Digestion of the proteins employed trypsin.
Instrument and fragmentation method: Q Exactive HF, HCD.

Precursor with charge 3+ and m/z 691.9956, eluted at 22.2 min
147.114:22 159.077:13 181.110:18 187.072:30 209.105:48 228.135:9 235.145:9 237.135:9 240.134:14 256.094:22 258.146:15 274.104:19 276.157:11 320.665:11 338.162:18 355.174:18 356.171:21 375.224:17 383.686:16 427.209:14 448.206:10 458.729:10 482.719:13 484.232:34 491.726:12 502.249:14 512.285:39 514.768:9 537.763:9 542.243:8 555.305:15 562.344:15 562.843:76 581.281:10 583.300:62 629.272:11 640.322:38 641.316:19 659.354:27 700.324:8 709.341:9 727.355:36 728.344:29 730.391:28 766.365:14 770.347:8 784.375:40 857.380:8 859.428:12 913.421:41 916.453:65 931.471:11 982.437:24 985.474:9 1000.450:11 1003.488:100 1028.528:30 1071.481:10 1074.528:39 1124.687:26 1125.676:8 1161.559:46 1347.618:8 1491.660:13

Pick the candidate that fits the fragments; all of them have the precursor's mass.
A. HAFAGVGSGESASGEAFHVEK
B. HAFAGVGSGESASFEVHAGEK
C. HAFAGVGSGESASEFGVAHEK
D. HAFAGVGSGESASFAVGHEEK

(A)
The b and y ions that match come to 29 for A, 24 for B, 24 for C and 24 for D.

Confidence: confident, 99%
Matched peaks: {"y1": 147.114, "int(SA)": 159.077, "a2": 181.110, "int(GE)": 187.072, "b2": 209.105, "int(AGV)": 228.135, "int(HV)": 237.135, "int(SGE-H2O)": 256.094, "y2-H2O": 258.146, "int(SGE)": 274.104, "y2": 276.157, "b7++": 320.665, "b3-H2O": 338.162, "b8-H2O++": 355.174, "b3": 356.171, "y3": 375.224, "b9-H2O++": 383.686, "b4": 427.209, "b10-H2O++": 448.206, "y8++": 458.729, "b5": 484.232, "b11-H2O++": 491.726, "y9++": 502.249, "y4": 512.285, "y10++": 537.763, "a6": 555.305, "y11++": 581.281, "b6": 583.300, "b7": 640.322, "y5": 659.354, "b8-H2O": 709.341, "b8": 727.355, "y6": 730.391, "b9-H2O": 766.365, "b9": 784.375, "y7": 859.428, "b10": 913.421, "y8": 916.453, "b11-H2O": 982.437, "y9-H2O": 985.474, "b11": 1000.450, "y9": 1003.488, "b12": 1071.481, "y10": 1074.528, "y11": 1161.559, "y13": 1347.618, "y15": 1491.660}